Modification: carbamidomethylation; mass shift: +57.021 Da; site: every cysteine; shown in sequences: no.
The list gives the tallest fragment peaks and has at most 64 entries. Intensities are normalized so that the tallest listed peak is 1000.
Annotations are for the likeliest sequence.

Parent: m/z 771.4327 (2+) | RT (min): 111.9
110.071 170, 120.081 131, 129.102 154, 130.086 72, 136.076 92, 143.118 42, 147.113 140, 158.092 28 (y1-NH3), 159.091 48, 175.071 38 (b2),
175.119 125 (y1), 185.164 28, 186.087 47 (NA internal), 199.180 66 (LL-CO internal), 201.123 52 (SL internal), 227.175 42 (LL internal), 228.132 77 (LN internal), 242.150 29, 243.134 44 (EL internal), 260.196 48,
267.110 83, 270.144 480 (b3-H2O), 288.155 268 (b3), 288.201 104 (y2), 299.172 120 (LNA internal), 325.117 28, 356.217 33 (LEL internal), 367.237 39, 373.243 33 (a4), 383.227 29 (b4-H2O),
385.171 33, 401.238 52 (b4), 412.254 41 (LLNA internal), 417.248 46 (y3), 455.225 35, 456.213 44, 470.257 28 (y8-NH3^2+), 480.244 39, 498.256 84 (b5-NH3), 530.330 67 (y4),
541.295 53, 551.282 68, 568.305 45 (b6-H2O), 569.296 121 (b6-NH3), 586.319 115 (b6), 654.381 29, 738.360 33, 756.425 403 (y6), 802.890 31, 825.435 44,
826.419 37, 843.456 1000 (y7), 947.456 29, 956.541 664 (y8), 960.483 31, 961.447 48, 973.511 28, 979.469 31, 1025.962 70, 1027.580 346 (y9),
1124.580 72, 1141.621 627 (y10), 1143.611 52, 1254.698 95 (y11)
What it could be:
1. SSLLNAISPELELR (0.99)
Mods: none
Chemical formula: C67H116N18O23
Theoretical neutral mass: 1540.8461 Da
Mass error: +3.1 ppm
Intensity explained: 74%
Bonds covered: 11 of 13
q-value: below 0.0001
Protein match: Small ribosomal subunit biogenesis GTPase RsgA (rsgA, A0ABM5LWA7)
Position in protein: 180-193

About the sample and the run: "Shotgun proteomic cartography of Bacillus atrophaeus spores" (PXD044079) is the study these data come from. Material from Bacillus atrophaeus ATCC 9372 was analysed. Experimental condition: strain: ATCC 9372; material: spores; extract: SDS-PAGE single band, trypsin digest. Protease used: trypsin. Data acquired on Q Exactive HF.